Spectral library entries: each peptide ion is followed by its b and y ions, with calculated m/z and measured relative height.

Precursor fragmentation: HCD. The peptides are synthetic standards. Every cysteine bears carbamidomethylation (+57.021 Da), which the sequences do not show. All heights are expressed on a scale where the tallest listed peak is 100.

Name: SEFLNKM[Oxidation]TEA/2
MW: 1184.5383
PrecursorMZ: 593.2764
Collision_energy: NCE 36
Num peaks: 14
217.082 100 b2+
219.098 2 y2+
320.145 2 y3+
364.150 30 b3+
467.181 5 y4+
477.234 4 b4+
591.277 2 b5+
595.276 9 y5+
709.319 15 y6+
719.372 2 b6+
822.403 7 y7+
866.408 4 b7+
967.455 2 b8+
969.471 4 y8+

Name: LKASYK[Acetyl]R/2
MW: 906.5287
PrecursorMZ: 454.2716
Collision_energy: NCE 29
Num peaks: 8
175.119 10 y1+
242.186 11 b2+
313.223 3 b3+
397.730 31 y6++
508.288 2 y3+
595.320 24 y4+
666.357 100 y5+
794.452 7 y6+

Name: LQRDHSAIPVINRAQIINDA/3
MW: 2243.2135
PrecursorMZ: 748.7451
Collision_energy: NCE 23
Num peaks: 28
205.082 15 y2+
319.125 37 y3+
369.188 6 b6++
404.707 42 b7++
432.209 19 y4+
461.249 100 b8++
509.775 8 b9++
545.293 10 y5+
559.309 17 b10++
615.851 8 b11++
650.337 2 b5+
662.373 38 y12++
672.873 2 b12++
673.352 4 y6+
718.915 2 y13++
744.389 4 y7+
750.923 10 b13++
786.442 10 b14++
808.406 8 b7+
850.471 29 b15++
907.013 52 b16++
921.490 46 b8+
963.555 62 b17++
1014.533 8 y9+
1020.577 15 b18++
1127.617 6 y10+
1226.685 4 y11+
1323.738 27 y12+

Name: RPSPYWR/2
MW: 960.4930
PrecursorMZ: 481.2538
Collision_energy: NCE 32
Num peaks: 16
175.119 62 y1+
219.627 2 b4++
254.161 9 b2+
311.161 7 y4++
341.193 9 b3+
354.677 1 y5++
361.198 5 y2+
394.198 2 b6++
403.203 16 y6++
438.246 1 b4+
524.262 2 y3+
601.309 60 b5+
621.314 27 y4+
708.346 18 y5+
787.389 31 b6+
805.399 100 y6+

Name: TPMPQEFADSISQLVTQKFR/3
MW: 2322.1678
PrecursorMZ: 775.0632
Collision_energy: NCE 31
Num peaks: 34
175.119 15 y1+
199.108 30 b2+
322.187 12 y2+
330.148 17 b3+
340.198 8 y5++
389.732 11 y6++
446.274 7 y7++
450.282 13 y3+
510.303 2 y8++
553.819 20 y9++
555.260 4 b5+
578.341 12 y4+
610.362 1 y10++
653.878 8 y11++
679.389 60 y5+
684.302 9 b6+
711.391 5 y12++
746.910 9 y13++
778.457 60 y6+
820.444 10 y14++
831.371 9 b7+
884.965 15 y15++
891.541 34 y7+
902.408 5 b8+
948.994 10 y16++
997.521 100 y17++
1017.435 13 b9+
1019.600 23 y8+
1063.041 13 y18++
1104.467 17 b10+
1106.632 36 y9+
1217.551 7 b11+
1306.748 5 y11+
1492.812 2 y13+

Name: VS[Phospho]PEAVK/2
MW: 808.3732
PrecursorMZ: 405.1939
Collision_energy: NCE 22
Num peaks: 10
147.113 15 y1+
246.181 3 y2+
267.074 43 b2+
272.160 7 y5++
317.218 6 y3+
446.261 4 y4+
493.169 2 b4+
543.314 100 y5+
564.207 3 b5+
710.312 31 y6+